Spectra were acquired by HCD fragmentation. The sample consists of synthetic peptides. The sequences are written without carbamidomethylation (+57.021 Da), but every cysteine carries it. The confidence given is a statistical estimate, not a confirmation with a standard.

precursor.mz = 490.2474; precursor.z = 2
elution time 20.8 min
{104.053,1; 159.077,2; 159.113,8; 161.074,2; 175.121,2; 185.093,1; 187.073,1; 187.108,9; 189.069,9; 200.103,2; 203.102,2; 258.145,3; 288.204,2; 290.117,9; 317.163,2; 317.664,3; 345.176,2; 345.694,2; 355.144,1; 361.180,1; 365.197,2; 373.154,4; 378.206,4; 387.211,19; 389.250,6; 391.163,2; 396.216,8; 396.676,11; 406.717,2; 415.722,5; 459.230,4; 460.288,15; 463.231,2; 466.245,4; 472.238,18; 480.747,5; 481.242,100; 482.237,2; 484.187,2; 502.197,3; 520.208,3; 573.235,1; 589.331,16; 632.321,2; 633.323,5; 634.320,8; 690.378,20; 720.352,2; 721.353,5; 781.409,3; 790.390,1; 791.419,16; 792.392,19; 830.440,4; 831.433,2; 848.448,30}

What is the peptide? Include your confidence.
MGTTEATLR
Probability correct: 99%

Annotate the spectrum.
104.05 [Imm-M] | 159.08 [internal GT] | 161.07 [a2] | 175.12 [y1] | 185.09 [internal TT-H2O] | 189.07 [b2] | 203.10 [internal TT] | 288.20 [y2] | 290.12 [b3] | 345.69 [y6²⁺] | 373.15 [b4-H2O] | 387.21 [y7-H2O²⁺] | 389.25 [y3] | 391.16 [b4] | 396.22 [y7²⁺] | 415.72 [y8-H2O²⁺] | 460.29 [y4] | 481.24 [precursor-H2O²⁺] | 502.20 [b5-H2O] | 520.21 [b5] | 573.24 [b6-H2O] | 589.33 [y5] | 690.38 [y6] | 791.42 [y7] | 830.44 [y8-H2O] | 848.45 [y8]
Probably co-isolated: SVASPSCLR (2+), giving 187.11 [b2] | 258.15 [b3] | 345.18 [b4] | 632.32 [y5] | 790.39 [y7]